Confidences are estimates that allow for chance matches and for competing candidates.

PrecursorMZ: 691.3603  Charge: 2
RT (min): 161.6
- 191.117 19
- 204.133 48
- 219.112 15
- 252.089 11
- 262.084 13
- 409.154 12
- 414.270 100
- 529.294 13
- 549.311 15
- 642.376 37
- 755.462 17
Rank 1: AFNM[+15.9949]FILDPIGK [0.99]
PTMs: oxidation on M4 | Formula: C65H100N14O17S | Matched intensity: 91% | Bonds covered: 6 of 11 | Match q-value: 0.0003 | Order not shown by the fragments: A1-F2, N3-F5, P9-I10, G11-K12
Identified fragments:
a2: 191.12
y2: 204.13
b2: 219.11
internal-NM[+15.9949]: 262.08
internal-FNM[+15.9949]: 409.15
y4: 414.27
y5: 529.29
y6: 642.38
y7: 755.46

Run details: Recorded for this sample: organism: marine phytoplankton community (marine metagenome); material: seawater particulate biomass on GFF filter; setting: coastal Antarctic surface ocean, shipboard incubation; treatment: unamended control. Protein digestion was performed with trypsin. Run on Orbitrap Fusion.